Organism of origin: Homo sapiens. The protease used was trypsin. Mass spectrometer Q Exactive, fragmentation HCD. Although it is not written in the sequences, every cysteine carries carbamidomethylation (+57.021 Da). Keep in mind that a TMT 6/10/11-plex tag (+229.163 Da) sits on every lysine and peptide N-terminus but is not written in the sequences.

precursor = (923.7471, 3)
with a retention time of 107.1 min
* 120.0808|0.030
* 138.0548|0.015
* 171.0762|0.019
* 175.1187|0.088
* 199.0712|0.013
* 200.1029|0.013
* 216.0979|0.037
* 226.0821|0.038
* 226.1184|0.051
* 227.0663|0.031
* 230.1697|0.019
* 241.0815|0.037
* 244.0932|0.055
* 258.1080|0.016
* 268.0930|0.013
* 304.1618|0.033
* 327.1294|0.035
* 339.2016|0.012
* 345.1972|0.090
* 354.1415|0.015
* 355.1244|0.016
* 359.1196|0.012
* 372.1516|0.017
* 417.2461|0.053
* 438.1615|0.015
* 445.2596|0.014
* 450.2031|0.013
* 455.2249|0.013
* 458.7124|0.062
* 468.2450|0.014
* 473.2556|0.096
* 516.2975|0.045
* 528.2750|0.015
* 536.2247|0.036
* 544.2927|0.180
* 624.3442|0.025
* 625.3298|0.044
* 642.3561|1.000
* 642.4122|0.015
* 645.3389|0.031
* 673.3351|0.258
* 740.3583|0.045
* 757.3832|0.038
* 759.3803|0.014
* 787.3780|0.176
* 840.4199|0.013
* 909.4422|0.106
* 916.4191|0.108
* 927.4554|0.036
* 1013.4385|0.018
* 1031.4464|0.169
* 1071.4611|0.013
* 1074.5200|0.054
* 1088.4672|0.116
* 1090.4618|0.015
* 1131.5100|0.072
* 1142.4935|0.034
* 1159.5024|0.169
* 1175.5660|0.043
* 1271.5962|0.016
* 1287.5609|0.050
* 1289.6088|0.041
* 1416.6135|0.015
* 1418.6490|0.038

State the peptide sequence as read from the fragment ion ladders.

At charge 3+, a precursor m/z of 923.7471 gives a neutral mass of 2768.219 Da.

The y series is read from the C-terminus and starts from water plus a proton (19.018):
y1 175.1187: +156.1009 = R
y2 304.1618: +129.0431 = E
y3 417.2461: +113.0843 = L/I
y5 642.3561: +225.1100 = possibly P + Q
y6 757.3832: +115.0271 = D
How far from the last y ion to MH+? 2011.84 = residues left unassigned

For the b series, read from the N-terminus and start from a proton (1.007):
b1 345.1972: +344.1899 = D with the terminal +229.16
b2 473.2556: +128.0584 = Q
b3 544.2927: +71.0371 = A
b4 673.3351: +129.0424 = E
b5 787.3780: +114.0429 = N
b6 916.4191: +129.0411 = E
b7 1031.4464: +115.0273 = D
b8 1088.4672: +57.0208 = G
b9 1159.5024: +71.0352 = A
b10 1287.5609: +128.0585 = Q
b11 1416.6135: +129.0526 = E

The complement of y 757.3832 lies 596.24 from b 1416.6135: residues left unassigned

The steps fix DQAENEDGAQE[596.24 Da]D[225.1100 Da]LER, where a mass stands for residues that they leave open. L = Leu or Ile.

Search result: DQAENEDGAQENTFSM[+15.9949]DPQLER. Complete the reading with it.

Gap 596.24 -> NTFSM[+15.9949] (596.226)
Gap 225.1100 -> PQ (225.111)
Calculated mass 2768.203 Da; observed 2768.219 Da.

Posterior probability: 90%
Interpreted peaks: 175.1187 (y1), 304.1618 (y2), 417.2461 (y3), 642.3561 (y5), 757.3832 (y6), 345.1972 (b1), 473.2556 (b2), 544.2927 (b3), 673.3351 (b4), 787.3780 (b5), 916.4191 (b6), 1031.4464 (b7), 1088.4672 (b8), 1159.5024 (b9), 1287.5609 (b10), 1416.6135 (b11), 528.2750 (y4-NH3), 624.3442 (y5-H2O), 625.3298 (y5-NH3), 740.3583 (y6-NH3), 840.4199 (y7-CH4SO), 927.4554 (y8-CH4SO), 1074.5200 (y9-CH4SO), 1175.5660 (y10-CH4SO), 1289.6088 (y11-CH4SO), 1418.6490 (y12-CH4SO), 1013.4385 (b7-H2O), 445.2596 (a2), 516.2975 (a3), 645.3389 (a4), 759.3803 (a5), 1131.5100 (a9), 200.1029 (internal QA), 216.0979 (internal NT), 226.0821 (internal EN-H2O), 226.1184 (internal PQ), 244.0932 (internal EN), 258.1080 (internal QE), 339.2016 (internal PQL), 354.1415 (internal QEN-H2O), 359.1196 (internal NED), 372.1516 (internal QEN), 468.2450 (internal PQLE), 120.0808 (immonium F), 230.1697 (intact tag)